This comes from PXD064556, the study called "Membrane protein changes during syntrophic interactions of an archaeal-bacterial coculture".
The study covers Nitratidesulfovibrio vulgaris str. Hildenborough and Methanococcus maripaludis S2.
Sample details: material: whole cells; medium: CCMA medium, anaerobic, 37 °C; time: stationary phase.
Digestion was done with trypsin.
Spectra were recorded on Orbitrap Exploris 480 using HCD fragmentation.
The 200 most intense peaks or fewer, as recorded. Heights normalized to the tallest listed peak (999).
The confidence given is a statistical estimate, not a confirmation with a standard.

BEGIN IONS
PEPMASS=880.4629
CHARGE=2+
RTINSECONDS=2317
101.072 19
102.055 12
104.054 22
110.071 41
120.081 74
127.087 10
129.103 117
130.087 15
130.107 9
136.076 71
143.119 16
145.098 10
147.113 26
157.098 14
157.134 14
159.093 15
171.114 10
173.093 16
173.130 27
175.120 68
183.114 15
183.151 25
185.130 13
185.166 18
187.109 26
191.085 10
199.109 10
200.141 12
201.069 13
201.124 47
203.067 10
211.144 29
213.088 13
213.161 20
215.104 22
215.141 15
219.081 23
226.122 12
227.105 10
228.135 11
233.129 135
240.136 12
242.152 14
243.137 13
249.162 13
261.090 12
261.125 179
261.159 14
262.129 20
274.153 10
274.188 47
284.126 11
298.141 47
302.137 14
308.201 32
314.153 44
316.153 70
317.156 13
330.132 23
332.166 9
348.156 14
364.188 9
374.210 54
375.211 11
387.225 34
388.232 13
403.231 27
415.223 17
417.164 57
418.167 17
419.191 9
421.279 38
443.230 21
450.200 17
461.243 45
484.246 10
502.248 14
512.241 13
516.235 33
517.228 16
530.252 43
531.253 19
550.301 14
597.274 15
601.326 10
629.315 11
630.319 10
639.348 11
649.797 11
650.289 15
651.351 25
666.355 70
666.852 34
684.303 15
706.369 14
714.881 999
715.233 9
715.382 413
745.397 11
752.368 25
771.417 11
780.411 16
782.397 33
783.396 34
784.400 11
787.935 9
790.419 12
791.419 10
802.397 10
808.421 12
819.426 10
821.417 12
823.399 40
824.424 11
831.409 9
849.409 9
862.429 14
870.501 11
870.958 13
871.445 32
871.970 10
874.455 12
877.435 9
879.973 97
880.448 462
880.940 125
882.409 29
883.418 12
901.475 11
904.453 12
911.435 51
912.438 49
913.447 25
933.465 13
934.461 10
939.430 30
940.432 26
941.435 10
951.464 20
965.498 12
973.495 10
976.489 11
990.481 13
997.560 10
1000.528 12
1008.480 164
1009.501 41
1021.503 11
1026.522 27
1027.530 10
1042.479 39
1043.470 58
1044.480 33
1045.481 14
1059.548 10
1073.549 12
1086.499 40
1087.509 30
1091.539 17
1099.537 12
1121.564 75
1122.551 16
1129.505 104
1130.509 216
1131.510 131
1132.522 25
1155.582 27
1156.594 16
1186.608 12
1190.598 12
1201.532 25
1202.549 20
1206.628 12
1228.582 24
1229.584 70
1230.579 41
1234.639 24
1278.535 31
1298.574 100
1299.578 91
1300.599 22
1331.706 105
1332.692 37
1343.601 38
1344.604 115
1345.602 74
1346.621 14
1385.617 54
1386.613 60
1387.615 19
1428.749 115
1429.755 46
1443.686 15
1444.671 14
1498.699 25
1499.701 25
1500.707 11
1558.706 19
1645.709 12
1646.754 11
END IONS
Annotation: 714.881 = y13++, 715.382 = y13++ isotope, 1008.480 = y9, 1428.749 = y13, 1331.706 = y12, 1121.564 = y10, 136.076 = immonium Y, 666.355 = y12++, 175.120 = y1, 274.188 = y2, 1429.755 = y13 isotope, 314.153 = b3-H2O, 823.399 = y7, 666.852 = y12++ isotope, 871.445 = precursor-H2O++, 308.201 = internal IPP, 403.231 = y3, 752.368 = y6, 1234.639 = y11, 219.081 = b2, 104.054 = immonium M, 951.464 = y8, 101.072 = immonium Q, 706.369 = y13-NH3++, 990.481 = y9-H2O, 201.069 = b2-H2O, 102.055 = immonium E, 771.417 = y14++, 191.085 = a2, 332.166 = b3
Possible identities:
* MSIPPLLGQAAYDEVR (very strong, 99%)
Monoisotopic mass: 1758.8975 Da
Error: +7.8 ppm
Intensity explained: 33%
Backbone bonds with an ion: 12 of 15
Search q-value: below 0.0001
Protein: Universal stress protein family (DVU_0893, Q72DN6)
Protein positions: 61-76
Species: Nitratidesulfovibrio vulgaris
Neutral mass: 1758.911 Da
Looks chimeric with: ISDVDVSMEMTEFVR (2+), giving 201.124 = b2, 316.153 = b3, 415.223 = b4, 530.252 = b5, 550.301 = y4, 629.315 = b6, 651.351 = y5, 911.435 = y7, 1042.479 = y8, 1129.505 = y9, 1228.582 = y10, 1343.601 = y11